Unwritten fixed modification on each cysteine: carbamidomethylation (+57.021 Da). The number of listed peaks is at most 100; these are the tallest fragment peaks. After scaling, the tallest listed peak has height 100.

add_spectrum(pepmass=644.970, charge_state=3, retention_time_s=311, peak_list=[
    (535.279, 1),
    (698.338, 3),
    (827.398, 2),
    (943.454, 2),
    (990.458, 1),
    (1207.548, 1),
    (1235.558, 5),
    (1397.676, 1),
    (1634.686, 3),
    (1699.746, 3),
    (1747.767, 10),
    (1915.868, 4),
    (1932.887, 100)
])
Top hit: GKIDREEDYEYTAESK (90%)
Theoretical neutral mass: 1931.8749 Da | Intensity explained: 94% | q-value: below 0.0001 | Neutral mass: 1931.888 Da | Order not shown by the fragments: G1-K2, D4-D8, Y9-E10, T12-E14, S15-K16
Matched peaks: 535.28 y5; 698.34 y6; 943.45 b8; 990.46 y8; 1235.56 b10; 1634.69 y13; 1699.75 b14; 1747.77 y14; 1932.89 prec

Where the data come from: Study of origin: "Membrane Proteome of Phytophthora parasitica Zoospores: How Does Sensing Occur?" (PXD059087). Organism: Phytophthora nicotianae. The study asks which membrane proteins of Phytophthora parasitica zoospores could mediate environmental sensing, and whether they are polarized between flagella and cell body. Flagella and cell bodies were separated by vortexing, enriched for membrane proteins, gel-fractionated into bands and analysed by label-free LC-MS/MS in four biological replicates per fraction. Protease used: trypsin. Which instrument? timsTOF Pro.